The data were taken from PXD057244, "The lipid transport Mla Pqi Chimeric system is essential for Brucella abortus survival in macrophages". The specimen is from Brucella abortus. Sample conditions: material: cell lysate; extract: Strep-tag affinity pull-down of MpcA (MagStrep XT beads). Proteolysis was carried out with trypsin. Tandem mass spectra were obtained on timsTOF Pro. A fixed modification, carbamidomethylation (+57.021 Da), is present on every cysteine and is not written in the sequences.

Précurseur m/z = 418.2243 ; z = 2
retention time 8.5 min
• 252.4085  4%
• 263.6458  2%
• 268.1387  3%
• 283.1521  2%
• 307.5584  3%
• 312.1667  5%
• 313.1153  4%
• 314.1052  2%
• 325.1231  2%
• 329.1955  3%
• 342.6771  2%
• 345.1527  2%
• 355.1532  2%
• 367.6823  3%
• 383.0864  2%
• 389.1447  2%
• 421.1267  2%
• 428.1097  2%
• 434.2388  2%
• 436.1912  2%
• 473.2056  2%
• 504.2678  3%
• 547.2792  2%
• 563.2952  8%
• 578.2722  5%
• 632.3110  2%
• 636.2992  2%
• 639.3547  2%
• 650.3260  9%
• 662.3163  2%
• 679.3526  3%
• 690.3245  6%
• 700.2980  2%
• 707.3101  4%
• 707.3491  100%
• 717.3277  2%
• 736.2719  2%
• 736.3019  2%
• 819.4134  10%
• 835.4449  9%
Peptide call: KGSSFGPR
How sure: 0.98
Alternative assignments: n/a
Modifications: none | Calculated mass: 834.4348 Da | From protein: Aldehyde dehydrogenase family protein (BruAb1_0205, Q57FH0) | Residues: 450-457 | Organism: Brucella abortus | Precursor neutral mass: 834.434 Da
Fragment annotation:
312.1667,y3-17
329.1955,y3
563.2952,y5
632.3110,y6-18
650.3260,y6
690.3245,y7-17
707.3491,y7
835.4449,precursor